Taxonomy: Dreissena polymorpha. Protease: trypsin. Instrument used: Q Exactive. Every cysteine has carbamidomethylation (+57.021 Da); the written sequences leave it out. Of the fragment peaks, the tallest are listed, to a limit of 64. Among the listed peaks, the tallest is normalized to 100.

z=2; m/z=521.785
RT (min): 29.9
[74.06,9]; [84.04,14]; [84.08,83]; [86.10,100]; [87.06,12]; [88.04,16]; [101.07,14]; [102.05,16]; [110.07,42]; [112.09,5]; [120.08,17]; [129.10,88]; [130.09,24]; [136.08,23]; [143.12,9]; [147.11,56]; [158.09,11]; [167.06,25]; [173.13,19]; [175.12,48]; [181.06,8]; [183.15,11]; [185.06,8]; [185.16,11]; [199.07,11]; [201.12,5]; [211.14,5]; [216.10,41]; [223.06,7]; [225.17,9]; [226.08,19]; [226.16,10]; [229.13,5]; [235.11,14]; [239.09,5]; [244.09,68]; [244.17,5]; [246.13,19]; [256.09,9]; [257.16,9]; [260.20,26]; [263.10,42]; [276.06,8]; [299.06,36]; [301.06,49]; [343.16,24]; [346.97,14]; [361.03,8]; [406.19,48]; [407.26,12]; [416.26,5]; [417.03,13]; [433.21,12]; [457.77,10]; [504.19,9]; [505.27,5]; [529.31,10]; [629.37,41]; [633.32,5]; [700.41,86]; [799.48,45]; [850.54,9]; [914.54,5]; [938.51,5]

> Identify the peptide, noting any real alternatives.
NEVAGGVIQR (confidence 0.99)

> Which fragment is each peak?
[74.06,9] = unassigned; [84.04,14] = imm. E-H2O; [84.08,83] = unassigned; [86.10,100] = imm. L/I; [87.06,12] = a1; [88.04,16] = unassigned; [101.07,14] = imm. Q; [102.05,16] = imm. E; [110.07,42] = unassigned; [112.09,5] = imm. R-NH3; [120.08,17] = unassigned; [129.10,88] = unassigned; [130.09,24] = unassigned; [136.08,23] = unassigned; [143.12,9] = unassigned; [147.11,56] = unassigned; [158.09,11] = y1-NH3; [167.06,25] = unassigned; [173.13,19] = unassigned; [175.12,48] = y1; [181.06,8] = unassigned; [183.15,11] = unassigned; [185.06,8] = unassigned; [185.16,11] = unassigned; [199.07,11] = unassigned; [201.12,5] = unassigned; [211.14,5] = unassigned; [216.10,41] = a2; [223.06,7] = unassigned; [225.17,9] = unassigned; [226.08,19] = b2-H2O; [226.16,10] = unassigned; [229.13,5] = unassigned; [235.11,14] = unassigned; [239.09,5] = unassigned; [244.09,68] = b2; [244.17,5] = unassigned; [246.13,19] = unassigned; [256.09,9] = unassigned; [257.16,9] = unassigned; [260.20,26] = unassigned; [263.10,42] = unassigned; [276.06,8] = unassigned; [299.06,36] = unassigned; [301.06,49] = unassigned; [343.16,24] = b3; [346.97,14] = unassigned; [361.03,8] = unassigned; [406.19,48] = unassigned; [407.26,12] = unassigned; [416.26,5] = y3; [417.03,13] = unassigned; [433.21,12] = unassigned; [457.77,10] = unassigned; [504.19,9] = unassigned; [505.27,5] = unassigned; [529.31,10] = unassigned; [629.37,41] = y6; [633.32,5] = unassigned; [700.41,86] = y7; [799.48,45] = y8; [850.54,9] = unassigned; [914.54,5] = unassigned; [938.51,5] = unassigned

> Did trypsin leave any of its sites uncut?
None present.

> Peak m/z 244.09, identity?
m/z 244.09 is due to b2, that is, the first 2 residues (NE), charge 1+.